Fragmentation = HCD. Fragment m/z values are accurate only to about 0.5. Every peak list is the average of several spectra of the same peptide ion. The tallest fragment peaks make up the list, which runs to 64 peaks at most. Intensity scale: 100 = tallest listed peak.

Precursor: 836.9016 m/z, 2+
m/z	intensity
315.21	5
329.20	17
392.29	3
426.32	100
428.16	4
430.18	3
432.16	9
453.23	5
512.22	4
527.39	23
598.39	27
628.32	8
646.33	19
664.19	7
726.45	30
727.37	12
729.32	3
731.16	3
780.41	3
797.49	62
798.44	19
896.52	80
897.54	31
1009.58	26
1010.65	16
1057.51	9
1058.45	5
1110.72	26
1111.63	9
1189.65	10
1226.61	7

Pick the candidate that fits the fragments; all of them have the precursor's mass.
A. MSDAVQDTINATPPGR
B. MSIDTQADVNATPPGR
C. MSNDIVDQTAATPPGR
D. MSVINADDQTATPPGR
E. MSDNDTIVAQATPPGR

Answer: E
Matched fragment ions of the b and y series: 5 for A, 6 for B, 5 for C, 7 for D and 10 for E.

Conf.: 99%
Ion assignments:
329.20	y3
426.32	y4
527.39	y5
598.39	y6
726.45	y7
797.49	y8
896.52	y9
1009.58	y10
1110.72	y11
664.19	b6
780.41	y8-NH3
430.18	b4-H2O
646.33	b6-H2O
1057.51	b10-H2O
727.37	y7 M+1
798.44	y8 M+1
897.54	y9 M+1
1010.65	y10 M+1
1111.63	y11 M+1